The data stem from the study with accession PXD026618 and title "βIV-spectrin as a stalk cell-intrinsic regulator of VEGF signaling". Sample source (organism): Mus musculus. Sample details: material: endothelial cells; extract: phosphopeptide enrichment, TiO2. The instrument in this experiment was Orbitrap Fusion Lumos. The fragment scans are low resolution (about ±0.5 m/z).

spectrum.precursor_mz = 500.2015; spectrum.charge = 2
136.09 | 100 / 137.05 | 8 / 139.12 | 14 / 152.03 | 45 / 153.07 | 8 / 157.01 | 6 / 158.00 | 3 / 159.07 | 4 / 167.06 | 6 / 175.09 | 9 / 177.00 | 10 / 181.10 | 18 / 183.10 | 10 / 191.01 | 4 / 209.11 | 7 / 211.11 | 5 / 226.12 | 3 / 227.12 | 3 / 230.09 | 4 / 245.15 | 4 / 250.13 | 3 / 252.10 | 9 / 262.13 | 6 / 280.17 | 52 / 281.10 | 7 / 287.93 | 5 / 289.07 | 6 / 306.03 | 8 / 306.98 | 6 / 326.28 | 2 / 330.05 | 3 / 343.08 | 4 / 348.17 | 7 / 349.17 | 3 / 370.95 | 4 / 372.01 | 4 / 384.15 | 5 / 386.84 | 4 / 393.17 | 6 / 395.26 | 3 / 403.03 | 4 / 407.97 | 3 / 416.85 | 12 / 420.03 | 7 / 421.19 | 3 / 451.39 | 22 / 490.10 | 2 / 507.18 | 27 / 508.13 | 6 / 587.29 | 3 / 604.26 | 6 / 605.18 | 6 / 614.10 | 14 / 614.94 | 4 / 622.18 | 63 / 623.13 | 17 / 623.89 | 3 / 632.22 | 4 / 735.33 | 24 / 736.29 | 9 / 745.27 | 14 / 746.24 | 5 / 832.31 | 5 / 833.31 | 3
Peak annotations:
y1 +R 175.09
y2 +S 262.13
y3 +M 393.17
y4 +N 507.18
y5 +D 622.18
y6 +L 735.33
y7 +P 832.31
y7++ 416.85
y5-H2O 604.26
y5-NH3 605.18
b2-H3PO4 167.06
b3-H3PO4 280.17
b4-H3PO4 395.26
precursor-H3PO4++ 451.39
y4 13C 508.13
y5 13C 623.13
y6 13C 736.29
y7 13C 833.31
Hits: {"S(ph)PLDNMSR": "confident"}
Modifications: phosphorylation on S1
Molecular formula: C36H63N12O17PS
Theoretical neutral mass: 998.3892 Da
Precursor mass error: -0.8 ppm
Matched intensity: 42%
Taxon: Mus musculus
Order taken from the database: none